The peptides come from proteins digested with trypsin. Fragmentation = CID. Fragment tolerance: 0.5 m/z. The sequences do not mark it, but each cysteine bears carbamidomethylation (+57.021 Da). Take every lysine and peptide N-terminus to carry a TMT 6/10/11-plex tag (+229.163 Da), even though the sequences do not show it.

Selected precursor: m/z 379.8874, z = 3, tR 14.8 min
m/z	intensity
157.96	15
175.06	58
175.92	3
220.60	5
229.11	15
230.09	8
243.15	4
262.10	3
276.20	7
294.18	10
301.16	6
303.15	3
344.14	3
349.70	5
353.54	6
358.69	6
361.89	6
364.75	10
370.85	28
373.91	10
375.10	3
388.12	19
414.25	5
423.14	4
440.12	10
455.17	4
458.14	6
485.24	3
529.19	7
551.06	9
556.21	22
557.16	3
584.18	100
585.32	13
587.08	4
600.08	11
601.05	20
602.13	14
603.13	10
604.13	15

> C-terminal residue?
Arginine (R).

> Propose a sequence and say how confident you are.
1) IAHFHQR, 98%

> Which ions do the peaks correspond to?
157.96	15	y1-NH3
175.06	58	y1
175.92	3	?
220.60	5	?
229.11	15	?
230.09	8	?
243.15	4	?
262.10	3	?
276.20	7	?
294.18	10	y4^2+
301.16	6	?
303.15	3	y2
344.14	3	?
349.70	5	b4^2+
353.54	6	?
358.69	6	?
361.89	6	?
364.75	10	?
370.85	28	?
373.91	10	p-H2O^3+
375.10	3	?
388.12	19	?
414.25	5	b2
423.14	4	y3-NH3
440.12	10	y3
455.17	4	?
458.14	6	?
485.24	3	?
529.19	7	?
551.06	9	?
556.21	22	?
557.16	3	?
584.18	100	?
585.32	13	?
587.08	4	y4
600.08	11	?
601.05	20	?
602.13	14	?
603.13	10	?
604.13	15	?